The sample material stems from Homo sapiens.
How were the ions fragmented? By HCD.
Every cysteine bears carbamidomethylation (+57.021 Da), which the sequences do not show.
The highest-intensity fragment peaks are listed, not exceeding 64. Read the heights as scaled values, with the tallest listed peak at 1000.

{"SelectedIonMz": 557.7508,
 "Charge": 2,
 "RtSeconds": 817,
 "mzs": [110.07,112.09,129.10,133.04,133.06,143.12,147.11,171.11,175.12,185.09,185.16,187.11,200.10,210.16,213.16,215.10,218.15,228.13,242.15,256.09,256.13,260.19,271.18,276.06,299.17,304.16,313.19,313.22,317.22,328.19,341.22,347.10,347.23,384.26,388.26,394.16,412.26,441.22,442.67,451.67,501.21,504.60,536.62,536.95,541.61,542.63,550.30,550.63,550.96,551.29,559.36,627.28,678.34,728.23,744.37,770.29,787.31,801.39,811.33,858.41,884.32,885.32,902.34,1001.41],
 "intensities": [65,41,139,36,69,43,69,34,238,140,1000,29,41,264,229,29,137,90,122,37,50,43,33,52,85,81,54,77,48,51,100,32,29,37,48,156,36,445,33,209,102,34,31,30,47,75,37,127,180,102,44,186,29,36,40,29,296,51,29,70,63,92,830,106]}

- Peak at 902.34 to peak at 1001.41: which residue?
  Difference 99.07, in line with valine (V) (residue mass 99.07).

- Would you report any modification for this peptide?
  No modification to report.

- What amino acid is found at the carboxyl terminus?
  That is arginine (R).

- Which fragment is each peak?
  175.12 y1, 304.16 y2, 441.22 y3, 627.28 y5, 787.31 y6, 394.16 y6++, 902.34 y7, 451.67 y7++, 1001.41 y8, 501.21 y8++, 213.16 b2, 328.19 b3, 811.33 b7, 885.32 y7-NH3, 442.67 y7-H2O++, 185.16 a2, 187.11 int VD-CO, 215.10 int VD, 276.06 int DC, 347.10 int DCA, 110.07 H immonium, 112.09 R-NH3 immonium, 133.04 C(cam) immonium

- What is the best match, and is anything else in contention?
  LVDCADHER
Confidence: 99%